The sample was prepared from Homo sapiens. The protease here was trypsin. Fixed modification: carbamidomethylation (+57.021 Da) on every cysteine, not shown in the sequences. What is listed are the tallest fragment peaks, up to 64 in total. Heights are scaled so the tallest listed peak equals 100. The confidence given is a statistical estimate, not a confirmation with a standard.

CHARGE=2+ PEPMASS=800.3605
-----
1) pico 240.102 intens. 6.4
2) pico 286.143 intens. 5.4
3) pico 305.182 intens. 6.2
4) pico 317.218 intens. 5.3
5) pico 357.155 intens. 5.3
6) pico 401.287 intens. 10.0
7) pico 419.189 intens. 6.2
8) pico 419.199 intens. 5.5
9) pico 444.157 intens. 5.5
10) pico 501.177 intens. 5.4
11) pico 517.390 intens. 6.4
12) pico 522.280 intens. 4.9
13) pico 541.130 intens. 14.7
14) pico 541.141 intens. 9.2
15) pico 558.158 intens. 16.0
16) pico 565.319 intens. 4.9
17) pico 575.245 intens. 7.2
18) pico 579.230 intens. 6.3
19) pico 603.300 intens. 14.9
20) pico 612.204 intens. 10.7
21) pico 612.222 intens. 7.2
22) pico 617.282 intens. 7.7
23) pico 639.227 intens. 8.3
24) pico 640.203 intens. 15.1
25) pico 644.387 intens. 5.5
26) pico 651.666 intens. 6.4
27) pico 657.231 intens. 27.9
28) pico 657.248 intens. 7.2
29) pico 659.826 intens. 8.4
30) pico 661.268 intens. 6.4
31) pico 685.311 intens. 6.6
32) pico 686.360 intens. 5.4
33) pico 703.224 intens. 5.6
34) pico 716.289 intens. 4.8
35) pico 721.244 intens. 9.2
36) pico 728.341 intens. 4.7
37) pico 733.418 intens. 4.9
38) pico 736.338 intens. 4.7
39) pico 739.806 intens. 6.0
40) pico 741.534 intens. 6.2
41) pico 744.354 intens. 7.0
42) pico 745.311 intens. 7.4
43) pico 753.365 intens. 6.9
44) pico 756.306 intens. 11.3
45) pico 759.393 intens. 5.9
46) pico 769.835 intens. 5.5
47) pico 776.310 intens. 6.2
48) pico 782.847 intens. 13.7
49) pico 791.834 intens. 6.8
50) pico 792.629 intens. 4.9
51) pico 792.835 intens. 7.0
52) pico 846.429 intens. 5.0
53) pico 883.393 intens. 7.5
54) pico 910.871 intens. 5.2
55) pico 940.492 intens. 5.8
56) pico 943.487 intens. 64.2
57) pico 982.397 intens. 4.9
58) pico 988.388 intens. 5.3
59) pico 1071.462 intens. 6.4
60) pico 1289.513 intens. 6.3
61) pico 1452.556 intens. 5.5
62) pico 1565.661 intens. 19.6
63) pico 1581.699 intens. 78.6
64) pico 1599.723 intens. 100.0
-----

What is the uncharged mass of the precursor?
1598.706 Da = 2 × (m/z − 1.00728).

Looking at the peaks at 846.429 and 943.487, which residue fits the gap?
With a residue mass of 97.053, proline (P) matches the gap of 97.058.

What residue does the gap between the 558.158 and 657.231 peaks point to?
Gap: 99.073 | Match: valine (V) | Residue mass: 99.068

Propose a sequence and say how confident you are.
QADY[Phospho]VPSDQDLLR (prob. 0.99)

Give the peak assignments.
943.487 is y8 | 657.231 is b5 | 558.158 is b4 | 640.203 is b5-17 | 541.130 is b4-17 | 401.287 is y3 | 639.227 is b5-18 | 791.834 is precursor-17(2+) | 759.393 is y6 | 846.429 is y7 | 736.338 is y12(2+)

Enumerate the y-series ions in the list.
y3, y6, y7, y8 and y12.

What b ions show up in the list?
b4 and b5.